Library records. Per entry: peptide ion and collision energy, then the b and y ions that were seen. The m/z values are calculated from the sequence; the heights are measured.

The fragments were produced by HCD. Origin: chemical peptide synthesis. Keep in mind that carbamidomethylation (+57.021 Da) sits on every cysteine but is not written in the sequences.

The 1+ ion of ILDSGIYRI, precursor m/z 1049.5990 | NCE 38
227.175 10 b2
288.203 4 y2
342.202 13 b3
451.266 6 y3
486.256 26 b5
564.350 2 y4
599.340 3 b6
621.372 4 y5
708.404 67 y6
823.431 4 y7
918.504 7 b8
936.515 100 y8

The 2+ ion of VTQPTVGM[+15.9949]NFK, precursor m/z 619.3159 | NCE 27
147.113 1 y1
201.123 5 b2
294.181 1 y2
329.182 3 b3
356.178 1 y6^2+
406.702 1 y7^2+
408.224 2 y3
426.235 1 b4
455.229 18 y8^2+
519.258 4 y9^2+
527.282 1 b5
555.260 1 y4
569.782 1 y10^2+
612.281 20 y5
626.351 1 b6
711.349 6 y6
812.397 7 y7
909.450 100 y8
1037.508 4 y9
1091.519 1 b10
1138.556 1 y10

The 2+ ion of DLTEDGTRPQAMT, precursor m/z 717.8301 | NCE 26
120.066 18 y1
229.118 82 b2
251.106 44 y2
322.143 7 y3
330.166 54 b3
431.216 3 y8^2+
459.209 10 b4
547.254 70 y5
553.251 3 y10^2+
557.262 25 b10^2+
574.235 14 b5
592.781 100 b11^2+
603.775 35 y11^2+
631.257 3 b6
658.301 37 b12^2+
660.317 24 y12^2+
703.356 33 y6
732.305 5 b7
804.403 17 y7
861.425 67 y8
888.406 97 b8
976.452 94 y9
1105.494 56 y10
1113.517 26 b10
1184.554 56 b11
1206.542 44 y11
1315.595 4 b12

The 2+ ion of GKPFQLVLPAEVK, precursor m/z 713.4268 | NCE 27
147.113 9 y1
186.124 19 b2
246.181 18 y2
283.176 2 b3
375.224 2 y3
430.245 2 b4
446.261 1 y4
498.808 3 y9^2+
526.319 1 b10^2+
543.314 32 y5
558.303 3 b5
572.342 2 y10^2+
590.840 3 b11^2+
620.869 100 y11^2+
640.374 1 b12^2+
656.398 26 y6
671.388 5 b6
684.916 2 y12^2+
755.466 27 y7
770.456 5 b7
868.550 24 y8
883.540 11 b8
980.593 2 b9
996.609 18 y9
1051.630 2 b10
1143.677 8 y10
1180.672 11 b11
1240.730 26 y11
1279.741 5 b12

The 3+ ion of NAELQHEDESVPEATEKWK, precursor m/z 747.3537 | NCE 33
147.113 14 y1
186.087 23 b2
315.130 13 b3
333.192 10 y2
461.287 8 y3
469.204 3 b8^2+
494.759 100 y8^2+
533.725 7 b9^2+
556.273 5 b5
577.241 6 b10^2+
590.330 4 y4
691.377 10 y5
693.331 4 b6
762.414 23 y6
775.342 4 b14^2+
822.374 7 b7
842.894 5 y14^2+
891.457 15 y7
937.401 5 b8
988.510 81 y8
1066.444 9 b9
1153.476 18 b10
1252.544 6 b11

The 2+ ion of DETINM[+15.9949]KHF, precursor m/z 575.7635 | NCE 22
166.086 8 y1
245.077 34 b2
303.145 11 y2
346.124 30 b3
403.205 7 y6^2+
431.240 5 y3
453.729 100 y7^2+
459.209 6 b4
493.224 65 b8^2+
518.250 58 y8^2+
573.251 2 b5
578.276 8 y4
692.318 45 y5
720.287 2 b6
805.403 17 y6
906.450 22 y7
985.441 2 b8

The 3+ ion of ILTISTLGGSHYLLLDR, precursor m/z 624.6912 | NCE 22
175.119 1 y1
227.175 22 b2
290.146 1 y2
328.223 6 b3
403.230 1 y3
441.307 1 b4
465.264 1 y7^2+
516.314 1 y4
528.339 1 b5
537.291 2 y9^2+
565.801 5 y10^2+
622.338 3 b12^2+
622.343 3 y11^2+
629.387 1 b6
629.398 1 y5
672.867 7 y12^2+
716.383 31 y13^2+
772.925 16 y14^2+
792.461 1 y6
823.449 100 y15^2+
879.991 9 y16^2+
1130.595 2 y10
1243.668 1 b12

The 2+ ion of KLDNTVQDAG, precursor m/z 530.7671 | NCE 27
147.076 23 y2
242.186 3 b2
262.103 13 y3
286.656 1 b5^2+
336.190 11 b6^2+
357.213 6 b3
390.162 12 y4
400.219 10 b7^2+
457.733 30 b8^2+
471.256 6 b4
489.230 1 y5
493.251 5 b9^2+
572.304 23 b5
671.372 78 b6
799.431 32 b7
914.458 100 b8

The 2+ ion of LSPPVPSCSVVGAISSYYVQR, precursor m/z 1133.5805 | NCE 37
175.119 12 y1
201.123 1 b2
298.176 1 b3
303.178 4 y2
395.229 5 b4
402.246 3 y3
494.297 5 b5
565.309 5 y4
728.373 5 y5
815.405 7 y6
886.935 7 y16^2+
902.437 20 y7
936.470 2 y17^2+
984.996 4 y18^2+
1015.521 14 y8
1024.513 6 b10
1033.522 100 y19^2+
1086.558 9 y9
1143.579 49 y10
1242.648 35 y11
1341.716 9 y12
1428.748 11 y13
1588.779 5 y14
1675.811 4 y15
1772.864 46 y16
1871.932 2 y17

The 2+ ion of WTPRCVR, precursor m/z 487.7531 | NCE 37
175.119 98 y1
274.187 12 y2
288.134 16 b2
295.663 1 y4^2+
344.190 100 y5^2+
394.713 19 y6^2+
434.218 39 y3
541.288 8 b4
590.319 3 y4
687.372 28 y5
701.319 11 b5
788.420 4 y6
800.387 12 b6